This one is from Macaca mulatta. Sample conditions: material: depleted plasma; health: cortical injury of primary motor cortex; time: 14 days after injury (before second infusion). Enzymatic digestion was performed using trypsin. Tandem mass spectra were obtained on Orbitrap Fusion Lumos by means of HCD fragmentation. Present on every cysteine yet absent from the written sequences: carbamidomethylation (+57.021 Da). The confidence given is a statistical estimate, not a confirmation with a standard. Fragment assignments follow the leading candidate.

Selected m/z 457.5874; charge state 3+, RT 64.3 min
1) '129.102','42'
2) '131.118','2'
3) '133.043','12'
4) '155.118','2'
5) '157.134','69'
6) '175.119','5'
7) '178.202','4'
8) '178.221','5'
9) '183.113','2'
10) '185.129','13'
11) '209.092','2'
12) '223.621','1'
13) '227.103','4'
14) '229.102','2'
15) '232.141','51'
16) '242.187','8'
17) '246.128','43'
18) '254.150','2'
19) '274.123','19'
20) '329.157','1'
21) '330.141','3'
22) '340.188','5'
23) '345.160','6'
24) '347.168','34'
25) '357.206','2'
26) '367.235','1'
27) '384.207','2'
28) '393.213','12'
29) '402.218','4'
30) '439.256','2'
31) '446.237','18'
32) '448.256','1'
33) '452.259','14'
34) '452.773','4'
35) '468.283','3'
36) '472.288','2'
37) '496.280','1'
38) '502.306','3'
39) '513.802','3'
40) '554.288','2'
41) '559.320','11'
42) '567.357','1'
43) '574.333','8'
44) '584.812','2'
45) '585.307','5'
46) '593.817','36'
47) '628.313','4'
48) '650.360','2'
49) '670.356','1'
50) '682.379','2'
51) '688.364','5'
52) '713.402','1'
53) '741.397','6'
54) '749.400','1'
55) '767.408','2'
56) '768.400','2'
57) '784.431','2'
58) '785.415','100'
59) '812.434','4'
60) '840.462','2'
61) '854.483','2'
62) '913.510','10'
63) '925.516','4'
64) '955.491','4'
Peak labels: {"175.12": "y(1) +R", "232.14": "y(2) +G", "347.17": "y(3) +N[+0.9840]", "446.24": "y(4) +V", "223.62": "y(4)++", "559.32": "y(5) +L", "688.36": "y(6) +E", "785.42": "y(7) +P", "393.21": "y(7)++", "913.51": "y(8) +K", "513.80": "y(9)++ +L", "593.82": "y(10)++ +C", "650.36": "y(11)++ +L", "185.13": "b(2) +AL", "345.16": "b(3) +C", "812.43": "b(7)", "925.52": "b(8) +L", "329.16": "y(3)-H2O", "330.14": "y(3)-NH3", "670.36": "y(6)-H2O", "767.41": "y(7)-H2O", "384.21": "y(7)-H2O++", "448.26": "y(8)-H2O++", "584.81": "y(10)-H2O++", "585.31": "y(10)-NH3++", "157.13": "a(2)", "209.09": "internal PE-H2O", "227.10": "internal PE", "242.19": "internal LK", "246.13": "internal LC-CO", "274.12": "internal LC", "340.19": "internal PEL", "402.22": "internal CLK", "439.26": "internal PELV", "468.28": "internal LKPE", "133.04": "imm C(cam)"}
Rank 1: ALCLKPELVN[+0.9840]GR
Probability: 0.50
Other candidates: ALCLKPEIVN[+0.9840]GR [0.50]
Mass alone cannot separate the I and L versions.
Neutral mass: 1369.740 Da